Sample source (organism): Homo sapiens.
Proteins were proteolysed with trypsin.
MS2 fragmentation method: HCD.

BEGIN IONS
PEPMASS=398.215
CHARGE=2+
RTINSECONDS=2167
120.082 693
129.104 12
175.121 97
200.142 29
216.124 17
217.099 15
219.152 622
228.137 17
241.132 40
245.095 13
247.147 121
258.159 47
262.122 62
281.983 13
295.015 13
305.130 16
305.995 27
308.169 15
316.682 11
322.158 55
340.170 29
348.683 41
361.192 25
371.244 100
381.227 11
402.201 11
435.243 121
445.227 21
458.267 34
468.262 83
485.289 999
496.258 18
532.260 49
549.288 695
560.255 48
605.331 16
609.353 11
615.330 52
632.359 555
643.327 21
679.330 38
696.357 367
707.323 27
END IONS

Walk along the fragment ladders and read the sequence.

Neutral precursor mass: 794.415 Da, from m/z 398.215 at charge 2+.

y ladder from the C-terminus, baseline water + proton = 19.018:
y1 175.121: +156.103 = R
y2 322.158: +147.037 = M(+15.99)
y3 435.243: +113.085 = L/I
y4 549.288: +114.045 = N
y5 696.357: +147.069 = F
Intact peptide (MH+) less the final y ion: 99.07 = V

Stepping through the b ions from the N-terminus, beginning from a proton (1.007):
b2 247.147: +246.140 = possibly F + V
b3 361.192: +114.045 = N
Going from the last b ion to the whole peptide (MH+ minus water): 416.22 = a gap, not read here

The peptide that matches is VFNIM(ox)R, with a calculated mass of 794.411 Da. Telling L from I takes more than these masses.

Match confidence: confident, 99%
What each peak is:
175.121  y1
322.158  y2
435.243  y3
549.288  y4
696.357  y5
348.683  y5++
247.147  b2
361.192  b3
258.159  y2-CH4SO
305.130  y2-NH3
371.244  y3-CH4SO
485.289  y4-CH4SO
532.260  y4-NH3
632.359  y5-CH4SO
679.330  y5-NH3
316.682  y5-CH4SO++
340.170  y5-NH3++
219.152  a2
200.142  internal NI-CO
228.137  internal NI
262.122  internal FN
120.082  immonium F